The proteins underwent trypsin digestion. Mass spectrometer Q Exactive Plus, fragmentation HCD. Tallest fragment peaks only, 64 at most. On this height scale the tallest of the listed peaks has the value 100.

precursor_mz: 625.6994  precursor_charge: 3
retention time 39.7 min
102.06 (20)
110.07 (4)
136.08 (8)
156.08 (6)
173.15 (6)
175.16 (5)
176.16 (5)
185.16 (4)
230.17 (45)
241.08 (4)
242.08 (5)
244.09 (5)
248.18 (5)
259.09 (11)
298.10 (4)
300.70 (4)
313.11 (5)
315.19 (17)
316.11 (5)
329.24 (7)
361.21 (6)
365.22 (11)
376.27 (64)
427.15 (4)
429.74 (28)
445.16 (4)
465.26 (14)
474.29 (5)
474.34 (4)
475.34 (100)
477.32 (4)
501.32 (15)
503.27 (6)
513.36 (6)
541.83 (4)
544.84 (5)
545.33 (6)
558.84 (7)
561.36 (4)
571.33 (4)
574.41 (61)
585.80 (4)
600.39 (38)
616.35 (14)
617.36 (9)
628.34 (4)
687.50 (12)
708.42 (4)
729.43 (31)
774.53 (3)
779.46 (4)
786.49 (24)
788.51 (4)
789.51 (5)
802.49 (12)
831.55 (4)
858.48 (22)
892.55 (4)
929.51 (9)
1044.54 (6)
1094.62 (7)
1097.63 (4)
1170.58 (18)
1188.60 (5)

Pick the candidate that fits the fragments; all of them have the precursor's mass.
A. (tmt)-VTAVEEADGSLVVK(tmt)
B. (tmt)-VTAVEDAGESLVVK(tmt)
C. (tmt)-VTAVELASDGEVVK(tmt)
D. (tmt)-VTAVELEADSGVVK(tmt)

Which one? A, (tmt)-VTAVEEADGSLVVK(tmt).

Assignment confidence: 0.99
Peak annotations: 102.06 -> immonium E | 230.17 -> whole tag | 241.08 -> int(EE-H2O) | 244.09 -> int(ADG) | 259.09 -> int(EE) | 298.10 -> int(EAD-H2O) | 316.11 -> int(EAD) | 329.24 -> b1 | 376.27 -> y1 | 445.16 -> int(EEAD) | 475.34 -> y2 | 501.32 -> b3 | 574.41 -> y3 | 600.39 -> b4 | 687.50 -> y4 | 729.43 -> b5 | 774.53 -> y5 | 831.55 -> y6 | 858.48 -> b6 | 929.51 -> b7 | 1044.54 -> b8 | 1170.58 -> b10-H2O | 1188.60 -> b10